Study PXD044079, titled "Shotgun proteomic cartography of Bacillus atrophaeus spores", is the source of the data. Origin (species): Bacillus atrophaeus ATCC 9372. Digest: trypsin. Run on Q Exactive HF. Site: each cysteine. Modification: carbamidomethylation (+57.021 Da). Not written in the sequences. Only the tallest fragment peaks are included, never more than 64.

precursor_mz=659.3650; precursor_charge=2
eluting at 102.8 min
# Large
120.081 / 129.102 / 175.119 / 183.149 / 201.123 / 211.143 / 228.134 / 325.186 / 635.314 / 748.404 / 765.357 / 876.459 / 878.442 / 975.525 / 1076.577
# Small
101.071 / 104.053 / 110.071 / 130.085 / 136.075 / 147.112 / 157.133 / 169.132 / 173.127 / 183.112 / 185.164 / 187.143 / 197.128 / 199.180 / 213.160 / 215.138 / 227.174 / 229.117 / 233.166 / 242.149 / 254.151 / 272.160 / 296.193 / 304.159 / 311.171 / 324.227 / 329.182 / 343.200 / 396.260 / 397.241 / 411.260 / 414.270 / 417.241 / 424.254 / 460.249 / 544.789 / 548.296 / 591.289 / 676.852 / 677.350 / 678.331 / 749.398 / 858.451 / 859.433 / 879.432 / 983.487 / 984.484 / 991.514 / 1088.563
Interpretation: AGLTVQLSMLER
Confidence: 0.99
PTMs: none
Formula: C56H100N16O18S
Precursor error: +2.4 ppm
Backbone bonds with an ion: 9 of 11
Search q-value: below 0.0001
Species: Bacillus atrophaeus
Assigned peaks: 175.12 y1; 304.16 y2; 417.24 y3; 548.30 y4; 635.31 y5; 748.40 y6; 876.46 y7; 975.53 y8; 1076.58 y9; 242.15 b3; 343.20 b4; 858.45 y7-H2O; 859.43 y7-NH3; 325.19 b4-H2O; 424.25 b5-H2O; 101.07 a2; 254.15 int GLT-H2O; 272.16 int GLT; 311.17 int TVQ-H2O; 329.18 int TVQ; 104.05 Imm-M